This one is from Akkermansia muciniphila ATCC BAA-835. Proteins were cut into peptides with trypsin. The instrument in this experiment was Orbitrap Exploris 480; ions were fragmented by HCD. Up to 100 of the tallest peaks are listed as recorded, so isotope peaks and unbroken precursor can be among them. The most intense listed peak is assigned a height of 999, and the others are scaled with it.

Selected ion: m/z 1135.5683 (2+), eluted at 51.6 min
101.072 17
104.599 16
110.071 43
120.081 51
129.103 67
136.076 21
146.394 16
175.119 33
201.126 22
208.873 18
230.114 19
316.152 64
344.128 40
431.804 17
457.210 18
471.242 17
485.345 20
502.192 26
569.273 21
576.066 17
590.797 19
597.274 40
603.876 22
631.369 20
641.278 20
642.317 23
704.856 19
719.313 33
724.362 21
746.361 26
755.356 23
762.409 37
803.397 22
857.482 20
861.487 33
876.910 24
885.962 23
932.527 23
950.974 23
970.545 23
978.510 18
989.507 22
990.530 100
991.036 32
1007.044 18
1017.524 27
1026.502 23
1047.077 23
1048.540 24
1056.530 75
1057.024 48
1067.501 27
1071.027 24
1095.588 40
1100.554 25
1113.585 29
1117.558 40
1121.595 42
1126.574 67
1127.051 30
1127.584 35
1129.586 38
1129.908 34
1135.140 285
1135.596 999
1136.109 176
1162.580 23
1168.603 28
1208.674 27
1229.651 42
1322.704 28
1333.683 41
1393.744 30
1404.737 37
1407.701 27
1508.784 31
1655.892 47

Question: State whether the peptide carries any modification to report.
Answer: No, nothing to report.

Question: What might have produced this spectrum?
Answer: GTPDMLFDANLYAVMGKLEGK
Match confidence: 0.99

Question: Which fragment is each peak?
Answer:
| m/z | ion |
|---|---|
| 120.081 | immonium F |
| 129.103 | y_1-H2O+ |
| 136.076 | immonium Y |
| 316.152 | y_3-NH3+ |
| 344.128 | internal PDM |
| 457.210 | internal PDML |
| 502.192 | b_5+ |
| 597.274 | b_6-H2O+ |
| 631.369 | y_6+ |
| 762.409 | y_7+ |
| 861.487 | y_8+ |
| 932.527 | y_9+ |
| 1056.530 | y_19++ |
| 1057.024 | y_19++ isotope |
| 1095.588 | y_10+ |
| 1126.574 | precursor-H2O++ |
| 1127.051 | precursor-NH3++ |
| 1208.674 | y_11+ |
| 1322.704 | y_12+ |
| 1393.744 | y_13+ |
| 1508.784 | y_14+ |